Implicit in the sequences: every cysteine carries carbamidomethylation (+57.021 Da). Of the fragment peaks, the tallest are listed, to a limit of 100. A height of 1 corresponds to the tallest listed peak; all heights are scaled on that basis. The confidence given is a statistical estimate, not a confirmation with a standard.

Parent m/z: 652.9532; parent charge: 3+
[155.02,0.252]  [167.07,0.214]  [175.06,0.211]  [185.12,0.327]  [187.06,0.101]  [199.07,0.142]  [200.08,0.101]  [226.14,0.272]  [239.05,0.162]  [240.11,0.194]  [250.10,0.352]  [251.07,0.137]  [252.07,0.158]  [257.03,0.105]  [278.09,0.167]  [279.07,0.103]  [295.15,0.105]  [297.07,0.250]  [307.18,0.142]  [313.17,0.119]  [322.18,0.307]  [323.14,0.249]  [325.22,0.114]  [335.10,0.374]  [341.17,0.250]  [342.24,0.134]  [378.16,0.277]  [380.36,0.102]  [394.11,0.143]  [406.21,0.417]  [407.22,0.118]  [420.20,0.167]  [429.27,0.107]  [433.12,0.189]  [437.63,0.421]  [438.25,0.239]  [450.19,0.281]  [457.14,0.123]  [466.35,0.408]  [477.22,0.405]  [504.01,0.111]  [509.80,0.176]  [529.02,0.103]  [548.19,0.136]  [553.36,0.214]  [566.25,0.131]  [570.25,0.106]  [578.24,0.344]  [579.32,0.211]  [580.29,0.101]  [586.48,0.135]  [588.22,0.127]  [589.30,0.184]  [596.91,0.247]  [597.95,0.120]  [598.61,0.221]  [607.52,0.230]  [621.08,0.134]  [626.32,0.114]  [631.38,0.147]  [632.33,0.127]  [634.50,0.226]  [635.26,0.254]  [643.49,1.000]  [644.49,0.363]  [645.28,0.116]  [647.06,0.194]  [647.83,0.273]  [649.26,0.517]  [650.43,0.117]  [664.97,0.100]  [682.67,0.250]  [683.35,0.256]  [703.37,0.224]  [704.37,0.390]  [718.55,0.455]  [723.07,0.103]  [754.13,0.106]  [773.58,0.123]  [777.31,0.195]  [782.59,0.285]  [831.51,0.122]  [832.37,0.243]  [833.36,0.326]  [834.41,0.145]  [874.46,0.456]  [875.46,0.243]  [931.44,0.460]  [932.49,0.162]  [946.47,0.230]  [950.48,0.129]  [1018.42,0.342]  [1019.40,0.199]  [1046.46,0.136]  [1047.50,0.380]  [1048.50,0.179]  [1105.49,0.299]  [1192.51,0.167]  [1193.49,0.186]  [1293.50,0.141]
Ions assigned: 185.12: y1 +R[Label:13C(6)15N(4)], 322.18: y2 +H, 450.19: y3 +Q, 578.24: y4 +Q, 649.26: y5 +A, 777.31: y6 +Q, 874.46: y7 +P, 437.63: y7++, 931.44: y8 +G, 466.35: y8++, 1018.42: y9 +S, 509.80: y9++, 1105.49: y10 +S, 553.36: y10++, 1192.51: y11 +S, 596.91: y11++, 1293.50: y12 +T, 718.55: y14++ +AA, 782.59: y16++ +GA, 394.11: b3 +ES[Phospho]P, 167.07: y1-H2O, 199.07: b2-H3PO4, 566.25: b7-H3PO4, 433.12: b4-H2O or y3-NH3, 754.13: y15++ or b16++, 650.43: y5 iso1, 875.46: y7 iso1, 932.49: y8 iso1, 1019.40: y9 iso1
Candidate: ES[Phospho]PGAAATSSSGPQAQQHR[Label:13C(6)15N(4)]
Match confidence: firm, 99%
Elemental formula: C68[13C]6H120N23[15N]4O33P
Bond coverage: 14 of 18
Protein: 7SK snRNA methylphosphate capping enzyme (MEPCE, Q7L2J0)
Organism: Homo sapiens
Precursor neutral mass: 1955.838 Da

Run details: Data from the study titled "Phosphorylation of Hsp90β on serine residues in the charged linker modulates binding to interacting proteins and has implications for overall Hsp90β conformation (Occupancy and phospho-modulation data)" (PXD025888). The sample was taken from Homo sapiens. MS/MS acquired on Orbitrap Fusion. Fragment masses are of low resolution, good to about 0.5 m/z.